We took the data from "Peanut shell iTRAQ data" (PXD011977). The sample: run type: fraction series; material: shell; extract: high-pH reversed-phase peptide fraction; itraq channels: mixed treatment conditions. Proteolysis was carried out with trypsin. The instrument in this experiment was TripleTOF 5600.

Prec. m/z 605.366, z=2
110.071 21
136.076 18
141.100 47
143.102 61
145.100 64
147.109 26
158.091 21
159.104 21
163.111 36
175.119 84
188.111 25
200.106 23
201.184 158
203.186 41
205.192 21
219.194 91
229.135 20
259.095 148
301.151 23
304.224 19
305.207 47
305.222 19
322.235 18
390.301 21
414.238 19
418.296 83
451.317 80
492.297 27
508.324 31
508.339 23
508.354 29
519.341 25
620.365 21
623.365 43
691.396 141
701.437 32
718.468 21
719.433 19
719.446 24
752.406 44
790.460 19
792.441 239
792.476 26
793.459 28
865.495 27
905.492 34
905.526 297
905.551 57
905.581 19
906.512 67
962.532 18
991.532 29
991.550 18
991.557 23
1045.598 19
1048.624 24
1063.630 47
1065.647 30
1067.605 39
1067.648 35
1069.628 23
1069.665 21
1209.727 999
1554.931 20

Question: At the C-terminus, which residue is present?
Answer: R, that is, arginine.

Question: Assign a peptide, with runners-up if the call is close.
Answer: (+304.21)-LTAQFVAR (0.99)

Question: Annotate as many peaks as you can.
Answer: y1-NH3 at 158.091 | y1 at 175.119 | a1 at 390.301 | b1 at 418.296 | y4 at 492.297 | b2 at 519.341 | y6 at 691.396 | y7 at 792.441 | b5 at 865.495 | precursor at 1209.727

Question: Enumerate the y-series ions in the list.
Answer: y1, y4, y6 and y7.